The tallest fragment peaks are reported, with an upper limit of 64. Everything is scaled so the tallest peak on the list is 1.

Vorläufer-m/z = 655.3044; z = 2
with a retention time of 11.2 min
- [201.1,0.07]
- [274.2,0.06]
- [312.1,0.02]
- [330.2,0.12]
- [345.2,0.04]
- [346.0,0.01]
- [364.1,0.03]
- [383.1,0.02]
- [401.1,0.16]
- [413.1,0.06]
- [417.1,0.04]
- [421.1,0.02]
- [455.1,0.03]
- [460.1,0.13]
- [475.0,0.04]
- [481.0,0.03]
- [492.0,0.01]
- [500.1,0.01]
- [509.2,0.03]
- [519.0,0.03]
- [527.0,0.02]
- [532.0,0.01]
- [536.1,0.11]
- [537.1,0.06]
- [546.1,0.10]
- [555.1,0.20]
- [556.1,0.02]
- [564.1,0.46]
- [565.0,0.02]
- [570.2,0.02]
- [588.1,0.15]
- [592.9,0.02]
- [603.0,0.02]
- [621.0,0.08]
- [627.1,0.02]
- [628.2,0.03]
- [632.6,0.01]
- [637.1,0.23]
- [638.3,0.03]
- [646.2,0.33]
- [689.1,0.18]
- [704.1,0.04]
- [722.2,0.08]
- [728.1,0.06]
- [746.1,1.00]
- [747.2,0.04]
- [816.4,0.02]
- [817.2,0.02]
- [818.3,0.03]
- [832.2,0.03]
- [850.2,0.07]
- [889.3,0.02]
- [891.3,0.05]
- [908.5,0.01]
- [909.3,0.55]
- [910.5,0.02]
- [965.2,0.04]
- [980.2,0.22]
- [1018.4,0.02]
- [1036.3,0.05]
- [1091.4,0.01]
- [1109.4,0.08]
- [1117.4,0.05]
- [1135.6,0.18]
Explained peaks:
ion	m/z
b2	201.1
y2	274.2
b3-H2O	312.1
b3	330.2
b4	401.1
y8^2	455.1
y4	460.1
a5	536.1
b5-H2O	546.1
y10^2	555.1
b5	564.1
b5 iso1	565.0
y5	588.1
b6	621.0
precursor-H2O^2	646.2
y6	689.1
b7-H2O	704.1
b7	722.2
y7	746.1
y7 iso1	747.2
b8-H2O	832.2
b8	850.2
y8-H2O	891.3
y8	909.3
b9	965.2
y9	980.2
b10	1036.3
y10	1109.4
b11-H2O	1117.4
b11	1135.6
Peptide candidates:
* AEEAYGTQDAVR [very strong]
Modifications: none
Calculated mass: 1308.5946 Da
Matched intensity: 82%
Bond coverage: 10 of 11
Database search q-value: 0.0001
Observed mass: 1308.594 Da
Residues the ladder does not order: A1-E2

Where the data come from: Protein cleavage by trypsin. Spectra were recorded on Orbitrap Fusion Lumos using CID fragmentation. Fragments were measured at unit resolution, so match them within 0.5 m/z.